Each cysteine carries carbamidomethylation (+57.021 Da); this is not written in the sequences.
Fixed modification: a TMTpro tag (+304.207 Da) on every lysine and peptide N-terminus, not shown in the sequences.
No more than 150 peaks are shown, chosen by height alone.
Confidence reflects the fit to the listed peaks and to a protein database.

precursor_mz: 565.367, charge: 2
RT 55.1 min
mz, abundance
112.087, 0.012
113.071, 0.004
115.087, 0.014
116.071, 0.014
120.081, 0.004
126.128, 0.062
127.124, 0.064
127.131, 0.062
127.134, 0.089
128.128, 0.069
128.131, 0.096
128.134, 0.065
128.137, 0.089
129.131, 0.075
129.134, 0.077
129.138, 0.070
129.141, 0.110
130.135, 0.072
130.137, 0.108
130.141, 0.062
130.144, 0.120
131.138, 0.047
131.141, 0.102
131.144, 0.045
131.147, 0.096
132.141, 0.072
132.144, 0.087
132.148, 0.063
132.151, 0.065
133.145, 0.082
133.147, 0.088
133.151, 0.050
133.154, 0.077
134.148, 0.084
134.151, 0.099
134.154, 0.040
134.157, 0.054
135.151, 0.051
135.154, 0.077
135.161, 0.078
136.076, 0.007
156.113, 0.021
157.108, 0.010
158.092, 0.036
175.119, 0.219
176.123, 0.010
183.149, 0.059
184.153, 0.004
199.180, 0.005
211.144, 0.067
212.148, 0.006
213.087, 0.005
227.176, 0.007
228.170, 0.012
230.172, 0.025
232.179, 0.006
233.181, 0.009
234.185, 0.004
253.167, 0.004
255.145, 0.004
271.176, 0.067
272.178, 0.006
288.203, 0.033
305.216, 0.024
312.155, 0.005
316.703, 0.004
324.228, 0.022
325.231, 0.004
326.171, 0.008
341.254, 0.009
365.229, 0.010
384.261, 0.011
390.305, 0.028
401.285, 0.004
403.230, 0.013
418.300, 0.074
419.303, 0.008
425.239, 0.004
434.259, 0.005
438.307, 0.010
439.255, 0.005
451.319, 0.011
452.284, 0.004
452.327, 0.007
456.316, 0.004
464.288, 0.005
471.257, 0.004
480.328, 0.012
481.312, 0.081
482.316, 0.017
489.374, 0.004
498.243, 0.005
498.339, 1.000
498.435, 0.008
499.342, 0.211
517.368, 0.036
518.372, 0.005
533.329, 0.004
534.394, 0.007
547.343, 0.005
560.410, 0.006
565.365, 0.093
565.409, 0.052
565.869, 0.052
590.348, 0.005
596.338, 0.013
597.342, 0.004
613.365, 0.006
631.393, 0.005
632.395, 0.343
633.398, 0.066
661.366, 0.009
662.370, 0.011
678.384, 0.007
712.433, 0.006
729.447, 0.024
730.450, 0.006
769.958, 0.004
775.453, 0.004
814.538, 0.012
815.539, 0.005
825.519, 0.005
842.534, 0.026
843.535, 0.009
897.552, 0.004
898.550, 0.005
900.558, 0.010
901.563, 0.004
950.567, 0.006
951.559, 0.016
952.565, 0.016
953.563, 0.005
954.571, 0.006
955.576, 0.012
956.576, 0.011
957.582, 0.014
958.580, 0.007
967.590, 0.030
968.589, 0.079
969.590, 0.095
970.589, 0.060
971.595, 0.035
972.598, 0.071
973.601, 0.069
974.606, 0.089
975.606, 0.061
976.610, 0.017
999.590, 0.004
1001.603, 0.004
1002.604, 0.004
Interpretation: LVDPILR (confidence 0.90); or LVDPLIR (confidence 0.10)
The sequence fits with Ile and with Leu.
Elemental formula: C46[13C]7H93N11[15N]2O13
Calculated mass: 1128.7191 Da
Intensity explained: 83%
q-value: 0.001
Measured neutral mass: 1128.719 Da
Residues whose order the peaks leave open: none
Annotated peaks (top candidate): immonium R-NH3 112.09, reporter 126.13, reporter 127.12, reporter 127.13, reporter 127.13, reporter 128.13, reporter 128.13, reporter 128.13, reporter 128.14, reporter 129.13, reporter 129.13, reporter 129.14, reporter 129.14, reporter 130.14, reporter 130.14, reporter 130.14, reporter 130.14, reporter 131.14, reporter 131.14, reporter 131.14, reporter 131.15, reporter 132.14, reporter 132.14, reporter 132.15, reporter 132.15, reporter 133.15, reporter 133.15, reporter 133.15, reporter 133.15, reporter 134.15, reporter 134.15, reporter 134.15, reporter 134.16, reporter 135.15, reporter 135.15, reporter 135.16, y(1)-H2O 157.11, y(1)-NH3 158.09, y(1) 175.12, y(1) 13C 176.12, internal PI-CO 183.15, internal PI-CO 13C 184.15, internal IL-CO 199.18, internal PI 211.14, internal PI 13C 212.15, internal DP 213.09, internal IL 227.18, y(2)-NH3 271.18, y(2)-NH3 13C 272.18, y(2) 288.20, whole tag 305.22, internal VDP 312.16, internal PIL 324.23, internal PIL 13C 325.23, internal DPI 326.17, y(3)-NH3 384.26, a(1) 390.31, y(3) 401.29, b(1) 418.30, b(1) 13C 419.30, internal VDPI 425.24, internal DPIL 439.26, y(4)-H2O 480.33, y(4)-NH3 481.31, y(4)-NH3 13C 482.32, a(2) 489.37, y(4) 498.34, y(4) 13C 499.34, b(2) 517.37, b(2) 13C 518.37, p^2 565.37, p^2 13C 565.87, y(5)-NH3 596.34, y(5)-NH3 13C 597.34, y(5) 613.37, b(3) 632.40, b(3) 13C 633.40, y(6) 712.43, b(4) 729.45, b(4) 13C 730.45, a(5) 814.54, a(5) 13C 815.54, b(5) 842.53, b(5) 13C 843.54

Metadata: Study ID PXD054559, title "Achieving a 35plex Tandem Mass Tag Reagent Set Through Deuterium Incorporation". Sample: Homo sapiens. Sample details: material: cells. Peptides were generated by digestion with trypsin. The peptide ions were fragmented by HCD.